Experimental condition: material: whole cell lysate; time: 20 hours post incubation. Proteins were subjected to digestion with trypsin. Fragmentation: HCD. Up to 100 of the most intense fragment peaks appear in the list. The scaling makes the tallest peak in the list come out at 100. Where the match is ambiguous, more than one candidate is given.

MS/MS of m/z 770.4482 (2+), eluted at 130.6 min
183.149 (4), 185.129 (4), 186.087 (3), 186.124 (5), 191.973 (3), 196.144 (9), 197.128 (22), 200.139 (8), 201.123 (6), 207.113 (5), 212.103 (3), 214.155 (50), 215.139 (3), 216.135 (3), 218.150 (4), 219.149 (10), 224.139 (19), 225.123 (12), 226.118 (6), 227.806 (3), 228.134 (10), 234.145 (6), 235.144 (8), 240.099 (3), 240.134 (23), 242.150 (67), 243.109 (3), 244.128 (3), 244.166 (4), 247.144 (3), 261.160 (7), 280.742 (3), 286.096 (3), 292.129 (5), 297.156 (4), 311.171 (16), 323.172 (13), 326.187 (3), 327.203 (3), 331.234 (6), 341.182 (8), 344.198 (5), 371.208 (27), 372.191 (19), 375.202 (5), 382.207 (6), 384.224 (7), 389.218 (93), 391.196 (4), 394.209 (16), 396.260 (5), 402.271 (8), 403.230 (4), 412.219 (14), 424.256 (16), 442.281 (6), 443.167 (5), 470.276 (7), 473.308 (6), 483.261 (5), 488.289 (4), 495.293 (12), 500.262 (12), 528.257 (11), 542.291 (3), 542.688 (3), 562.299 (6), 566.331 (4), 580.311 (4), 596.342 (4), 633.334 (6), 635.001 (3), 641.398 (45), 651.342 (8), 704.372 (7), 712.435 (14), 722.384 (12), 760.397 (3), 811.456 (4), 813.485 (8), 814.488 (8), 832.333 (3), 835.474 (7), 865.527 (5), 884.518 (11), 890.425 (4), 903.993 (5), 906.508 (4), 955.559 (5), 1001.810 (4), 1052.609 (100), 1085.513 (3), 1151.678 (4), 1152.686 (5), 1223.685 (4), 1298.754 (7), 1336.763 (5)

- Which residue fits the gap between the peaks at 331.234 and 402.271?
  Here the gap is 71.037, a match for alanine (A) with its residue mass of 71.037.

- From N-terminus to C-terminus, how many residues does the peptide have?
  Peptide length = 16 residues.

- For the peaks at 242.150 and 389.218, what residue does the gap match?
  It works out to 147.068, which fits phenylalanine (F) (residue mass 147.068).

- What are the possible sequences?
  QLFVPAATAPAAALAK
Est. probability: 0.99

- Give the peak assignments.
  [(218.15, "y2"), (331.23, "y3"), (402.27, "y4"), (473.31, "y5"), (641.40, "y7"), (712.44, "y8"), (813.49, "y9"), (884.52, "y10"), (955.56, "y11"), (1052.61, "y12"), (1151.68, "y13"), (1298.75, "y14"), (242.15, "b2"), (389.22, "b3"), (488.29, "b4"), (200.14, "y2-H2O"), (201.12, "y2-NH3"), (224.14, "b2-H2O"), (225.12, "b2-NH3"), (371.21, "b3-H2O"), (372.19, "b3-NH3"), (470.28, "b4-H2O"), (214.16, "a2"), (185.13, "internal AL"), (197.13, "internal VP"), (219.15, "internal FV-CO"), (226.12, "internal AAT-H2O"), (240.13, "internal PAA"), (244.13, "internal AAT"), (247.14, "internal FV"), (261.16, "internal LF"), (311.17, "internal APAA"), (327.20, "internal AAAL"), (341.18, "internal PAAT"), (344.20, "internal FVP"), (412.22, "internal PAATA"), (424.26, "internal PAAAL"), (495.29, "internal PAAALA"), (814.49, "y9 iso1"), (1152.69, "y13 iso1")]